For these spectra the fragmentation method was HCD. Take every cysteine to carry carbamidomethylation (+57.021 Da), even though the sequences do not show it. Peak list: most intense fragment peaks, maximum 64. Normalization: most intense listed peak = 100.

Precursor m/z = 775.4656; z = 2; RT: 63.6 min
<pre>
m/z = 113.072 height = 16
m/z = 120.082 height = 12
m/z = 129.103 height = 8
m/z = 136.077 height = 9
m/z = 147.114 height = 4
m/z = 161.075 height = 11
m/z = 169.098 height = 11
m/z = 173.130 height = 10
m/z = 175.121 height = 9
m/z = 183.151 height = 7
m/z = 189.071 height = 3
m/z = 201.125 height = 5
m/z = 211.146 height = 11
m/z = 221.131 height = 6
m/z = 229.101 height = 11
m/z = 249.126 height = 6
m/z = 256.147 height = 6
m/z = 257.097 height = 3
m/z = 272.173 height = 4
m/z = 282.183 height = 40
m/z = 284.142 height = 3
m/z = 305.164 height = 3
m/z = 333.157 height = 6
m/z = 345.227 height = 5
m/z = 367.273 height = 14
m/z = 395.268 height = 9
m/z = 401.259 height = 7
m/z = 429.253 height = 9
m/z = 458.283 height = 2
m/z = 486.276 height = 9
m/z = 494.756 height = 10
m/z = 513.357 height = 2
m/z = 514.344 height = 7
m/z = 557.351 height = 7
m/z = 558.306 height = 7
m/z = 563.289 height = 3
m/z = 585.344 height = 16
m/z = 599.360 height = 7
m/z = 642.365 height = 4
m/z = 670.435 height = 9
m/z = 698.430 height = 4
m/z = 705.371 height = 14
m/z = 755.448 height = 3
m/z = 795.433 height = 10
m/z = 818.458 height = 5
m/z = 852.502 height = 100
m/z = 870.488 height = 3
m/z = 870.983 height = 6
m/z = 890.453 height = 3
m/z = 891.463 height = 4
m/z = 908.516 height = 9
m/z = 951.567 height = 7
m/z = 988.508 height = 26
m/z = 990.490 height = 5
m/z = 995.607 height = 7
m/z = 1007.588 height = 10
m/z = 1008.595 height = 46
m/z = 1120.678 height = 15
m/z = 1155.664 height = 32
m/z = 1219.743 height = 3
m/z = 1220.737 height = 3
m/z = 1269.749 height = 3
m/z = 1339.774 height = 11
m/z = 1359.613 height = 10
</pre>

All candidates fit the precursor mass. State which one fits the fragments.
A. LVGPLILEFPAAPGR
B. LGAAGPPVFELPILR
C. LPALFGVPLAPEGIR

Best fit: C
The matched b and y ions number 1 for A, 1 for B and 14 for C.

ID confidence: 0.99
Ions assigned: immonium F = 120.082 | internal PA = 169.098 | y1 = 175.121 | a2 = 183.151 | b2 = 211.146 | b3 = 282.183 | y3 = 345.227 | a4 = 367.273 | b4 = 395.268 | internal PALF = 429.253 | internal PALFG = 486.276 | internal PALFGV = 585.344 | b6 = 599.360 | y6 = 642.365 | a7 = 670.435 | b7 = 698.430 | y7 = 755.448 | y8 = 852.502 | y9 = 951.567 | y10 = 1008.595 | y11 = 1155.664 | y13 = 1339.774